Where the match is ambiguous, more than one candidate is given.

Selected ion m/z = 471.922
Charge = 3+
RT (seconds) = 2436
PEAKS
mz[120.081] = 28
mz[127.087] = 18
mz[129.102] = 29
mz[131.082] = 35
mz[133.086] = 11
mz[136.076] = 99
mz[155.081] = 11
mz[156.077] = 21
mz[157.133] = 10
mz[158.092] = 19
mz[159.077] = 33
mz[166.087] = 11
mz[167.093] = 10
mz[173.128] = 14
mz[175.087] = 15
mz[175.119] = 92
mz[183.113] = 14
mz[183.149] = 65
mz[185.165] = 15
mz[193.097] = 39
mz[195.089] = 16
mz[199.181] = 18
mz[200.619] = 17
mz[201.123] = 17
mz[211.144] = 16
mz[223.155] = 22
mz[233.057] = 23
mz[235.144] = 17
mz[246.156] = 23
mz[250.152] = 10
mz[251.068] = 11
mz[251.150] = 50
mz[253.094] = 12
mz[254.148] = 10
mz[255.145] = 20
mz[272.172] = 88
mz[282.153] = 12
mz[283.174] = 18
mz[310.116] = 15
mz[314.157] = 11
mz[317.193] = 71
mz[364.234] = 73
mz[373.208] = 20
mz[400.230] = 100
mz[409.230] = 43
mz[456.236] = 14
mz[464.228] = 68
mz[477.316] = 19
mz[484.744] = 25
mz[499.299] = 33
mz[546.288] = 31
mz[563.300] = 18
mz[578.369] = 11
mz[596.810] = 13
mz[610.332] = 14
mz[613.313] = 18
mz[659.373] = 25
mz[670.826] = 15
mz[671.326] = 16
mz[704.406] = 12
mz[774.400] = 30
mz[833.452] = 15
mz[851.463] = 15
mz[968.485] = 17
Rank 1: IIHLTGSEVM[+15.9949]AAR 0.99
Modified residues: oxidation on M10 | Theoretical neutral mass: 1412.7446 Da | Cleavages seen: 8 of 12 | Protein: Uncharacterized protein (PTSG_04566, F2U7T2) | Protein positions: 503-515 | Species: Salpingoeca rosetta | Precursor neutral mass: 1412.744 Da | Residues the ladder does not order: I1-H3, G6-E8
Interpreted peaks:
- 158.092: y1-NH3
- 175.119: y1
- 199.181: a2
- 246.156: y2
- 250.152: y5-CH4SO^2
- 282.153: y5^2
- 317.193: y3
- 364.234: b3
- 400.230: y4-CH4SO
- 464.228: y4
- 477.316: b4
- 499.299: y5-CH4SO
- 563.300: y5
- 578.369: b5
- 704.406: b7-H2O
- 833.452: b8-H2O
- 851.463: b8

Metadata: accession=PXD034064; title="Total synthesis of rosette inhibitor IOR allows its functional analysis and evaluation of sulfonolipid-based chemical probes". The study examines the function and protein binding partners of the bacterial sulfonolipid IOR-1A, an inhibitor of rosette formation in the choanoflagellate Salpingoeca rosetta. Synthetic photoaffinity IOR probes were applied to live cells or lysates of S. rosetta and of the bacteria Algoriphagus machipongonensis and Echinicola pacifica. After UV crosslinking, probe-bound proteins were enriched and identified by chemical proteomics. The digesting enzyme was trypsin.